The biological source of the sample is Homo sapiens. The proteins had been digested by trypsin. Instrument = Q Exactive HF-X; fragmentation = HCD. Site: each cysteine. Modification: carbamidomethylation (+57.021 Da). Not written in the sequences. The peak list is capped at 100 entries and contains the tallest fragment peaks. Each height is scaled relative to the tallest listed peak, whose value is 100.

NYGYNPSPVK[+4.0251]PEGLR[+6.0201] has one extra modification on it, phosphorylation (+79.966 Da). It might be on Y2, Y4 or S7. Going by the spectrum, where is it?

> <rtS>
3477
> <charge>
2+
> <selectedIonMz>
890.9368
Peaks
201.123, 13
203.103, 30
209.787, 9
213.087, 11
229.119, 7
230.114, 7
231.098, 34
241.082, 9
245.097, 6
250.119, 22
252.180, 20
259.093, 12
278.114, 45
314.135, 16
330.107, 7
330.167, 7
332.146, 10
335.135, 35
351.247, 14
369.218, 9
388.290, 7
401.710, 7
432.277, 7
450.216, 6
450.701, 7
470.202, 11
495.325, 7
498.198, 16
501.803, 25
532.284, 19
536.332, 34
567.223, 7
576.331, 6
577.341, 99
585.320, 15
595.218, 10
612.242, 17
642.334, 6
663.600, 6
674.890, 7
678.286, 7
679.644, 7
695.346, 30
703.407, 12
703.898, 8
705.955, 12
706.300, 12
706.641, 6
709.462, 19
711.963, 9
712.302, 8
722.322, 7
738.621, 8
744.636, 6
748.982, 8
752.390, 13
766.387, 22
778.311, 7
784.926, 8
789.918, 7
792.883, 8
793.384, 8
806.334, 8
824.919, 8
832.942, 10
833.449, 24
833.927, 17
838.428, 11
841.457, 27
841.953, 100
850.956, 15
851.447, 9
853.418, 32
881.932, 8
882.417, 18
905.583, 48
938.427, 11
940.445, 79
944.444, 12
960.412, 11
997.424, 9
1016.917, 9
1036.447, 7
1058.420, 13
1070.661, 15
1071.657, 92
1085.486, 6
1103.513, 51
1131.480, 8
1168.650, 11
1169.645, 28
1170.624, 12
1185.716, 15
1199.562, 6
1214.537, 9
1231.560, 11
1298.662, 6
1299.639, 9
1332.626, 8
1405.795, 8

The modification sits at S7, so the peptide is NYGYNPS[+79.9663]PVK[+4.0251]PEGLR[+6.0201]. Judged by b4 at 498.198, b5 at 612.242 and y10 at 1169.645, the fit is to S7 and not to Y4. The ion evidence from b2 at 278.114, b3 at 335.135 and y10 at 1169.645 matches a modified S7 and not a modification on Y2.

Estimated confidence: 99%
Fragment ions: 250.119 a2, 278.114 b2, 335.135 b3, 351.247 y3, 470.202 a4, 498.198 b4, 536.332 y10-98(2+), 577.341 y5, 585.320 y10(2+), 595.218 b5-17, 612.242 b5, 674.890 y12-98(2+), 695.346 b13-98(2+), 709.462 y6, 752.390 y13(2+), 778.311 b7-98, 784.926 y14-98(2+), 824.919 y14-18(2+), 841.953 p-98(2+), 881.932 p-18(2+), 882.417 p-17(2+), 905.583 y8, 1071.657 y10-98, 1169.645 y10, 1405.795 y13-98